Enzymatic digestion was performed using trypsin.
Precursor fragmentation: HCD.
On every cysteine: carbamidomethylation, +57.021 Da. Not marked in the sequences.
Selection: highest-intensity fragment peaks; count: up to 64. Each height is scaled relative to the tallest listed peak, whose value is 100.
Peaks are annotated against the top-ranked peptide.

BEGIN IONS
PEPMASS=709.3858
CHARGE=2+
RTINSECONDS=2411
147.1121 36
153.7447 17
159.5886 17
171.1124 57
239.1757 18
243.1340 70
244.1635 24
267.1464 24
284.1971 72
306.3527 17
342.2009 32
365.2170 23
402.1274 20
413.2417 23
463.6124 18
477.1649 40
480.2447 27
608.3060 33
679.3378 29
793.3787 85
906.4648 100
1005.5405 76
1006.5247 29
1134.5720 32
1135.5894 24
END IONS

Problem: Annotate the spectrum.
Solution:
147.1121	y1+
171.1124	b2+
243.1340	internal-LE
284.1971	b3+
342.2009	internal-LEV
365.2170	y3+
413.2417	b4+
480.2447	y4+
608.3060	y5+
679.3378	y6+
793.3787	y7+
906.4648	y8+
1005.5405	y9+
1134.5720	y10+

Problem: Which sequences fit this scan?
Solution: GLLEVINAQDFAK
P(correct): 99%

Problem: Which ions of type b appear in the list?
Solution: b2, b3 and b4.